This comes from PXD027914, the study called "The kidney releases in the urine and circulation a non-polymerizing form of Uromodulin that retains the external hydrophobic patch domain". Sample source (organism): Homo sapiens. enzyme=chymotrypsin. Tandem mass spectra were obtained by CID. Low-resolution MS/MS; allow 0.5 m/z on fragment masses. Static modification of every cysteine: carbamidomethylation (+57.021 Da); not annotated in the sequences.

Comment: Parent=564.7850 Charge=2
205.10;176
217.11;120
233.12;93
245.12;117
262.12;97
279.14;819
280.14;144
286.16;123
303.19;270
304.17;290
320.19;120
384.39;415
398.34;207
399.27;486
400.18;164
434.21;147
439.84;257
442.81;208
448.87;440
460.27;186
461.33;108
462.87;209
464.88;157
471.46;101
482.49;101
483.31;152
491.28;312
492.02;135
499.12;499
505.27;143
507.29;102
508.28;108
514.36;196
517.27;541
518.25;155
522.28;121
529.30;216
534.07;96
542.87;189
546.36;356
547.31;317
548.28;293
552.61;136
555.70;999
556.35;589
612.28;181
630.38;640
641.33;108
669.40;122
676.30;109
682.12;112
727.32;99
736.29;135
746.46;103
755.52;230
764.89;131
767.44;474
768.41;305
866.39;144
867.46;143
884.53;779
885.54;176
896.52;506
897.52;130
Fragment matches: 262.12 = y2, 517.27 = y4, 630.38 = y5, 767.44 = y6, 384.39 = y6(2+), 896.52 = y7, 448.87 = y7(2+), 514.36 = y8(2+), 233.12 = b2, 499.12 = b4, 612.28 = b5, 205.10 = y1 or a2, 555.70 = precursor-18(2+), 518.25 = y4+i, 897.52 = y7+i
Candidate peptides:
#1 TMEHIRVGW [high, 99%]
Elemental formula: C50H77N15O13S; Calculated monoisotopic mass: 1127.5546 Da; Precursor error: +0.8 ppm; Share of listed intensity explained: 35%; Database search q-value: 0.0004; Order not fixed by the main ion series: R6-V7, G8-W9